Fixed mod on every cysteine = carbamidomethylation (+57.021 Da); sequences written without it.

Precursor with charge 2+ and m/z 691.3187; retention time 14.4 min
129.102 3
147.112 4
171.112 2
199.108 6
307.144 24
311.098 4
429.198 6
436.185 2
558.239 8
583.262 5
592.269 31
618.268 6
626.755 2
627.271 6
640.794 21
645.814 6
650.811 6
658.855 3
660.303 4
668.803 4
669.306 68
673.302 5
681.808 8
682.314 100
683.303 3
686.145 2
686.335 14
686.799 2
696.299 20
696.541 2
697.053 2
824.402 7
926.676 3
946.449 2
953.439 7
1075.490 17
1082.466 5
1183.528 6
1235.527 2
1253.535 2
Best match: TPTEEKPYECK (confident, 99%)
Modifications: only the fixed ones | Chemical formula: C59H92N14O22S | Error: -0.2 ppm | Measured neutral mass: 1380.623 Da | Order not fixed by the main ion series: P7-Y8
Annotated peaks:
129.102 3 y1-H2O+
147.112 4 y1+
171.112 2 a2+
199.108 6 b2+
307.144 24 y2+
311.098 4 ?
429.198 6 b4+
436.185 2 y3+
558.239 8 b5+
583.262 5 y9-H2O++
592.269 31 y9++
618.268 6 b10++
626.755 2 ?
627.271 6 ?
640.794 21 y10++
645.814 6 ?
650.811 6 ?
658.855 3 ?
660.303 4 ?
668.803 4 ?
669.306 68 b6-NH3+
673.302 5 ?
681.808 8 ?
682.314 100 precursor-H2O++
683.303 3 ?
686.145 2 ?
686.335 14 b6+
686.799 2 ?
696.299 20 y5+
696.541 2 ?
697.053 2 ?
824.402 7 y6+
926.676 3 ?
946.449 2 b8+
953.439 7 y7+
1075.490 17 b9+
1082.466 5 y8+
1183.528 6 y9+
1235.527 2 b10+
1253.535 2 ?

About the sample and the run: Experimental condition: run type: standard. Fragmentation by HCD. Sample: chemically synthesised peptides.